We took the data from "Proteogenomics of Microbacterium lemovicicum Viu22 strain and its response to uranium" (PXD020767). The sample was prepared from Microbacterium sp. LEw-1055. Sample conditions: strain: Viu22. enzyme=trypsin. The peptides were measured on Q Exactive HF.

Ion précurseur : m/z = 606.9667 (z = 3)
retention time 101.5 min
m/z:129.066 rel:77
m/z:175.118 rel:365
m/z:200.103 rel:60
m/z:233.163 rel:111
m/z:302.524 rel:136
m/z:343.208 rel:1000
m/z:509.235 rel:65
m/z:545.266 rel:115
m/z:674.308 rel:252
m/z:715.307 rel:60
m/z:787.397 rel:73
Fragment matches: 175.118 [y1+ +R], 343.208 [y3+ +PA], 545.266 [y5+ +SD], 674.308 [y6+ +E], 787.397 [y7+ +L], 129.066 [b2+ +AG], 200.103 [b3+ +A]
Rank 1: AGASVEEAVAFLESDPAR (0.90)
PTMs: none | Molecular formula: C78H123N21O29 | Mass error: -0.7 ppm | Bond coverage: 7 of 17 | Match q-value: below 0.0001 | Order taken from the database: A1-G2, S4-F11, S14-D15, P16-A17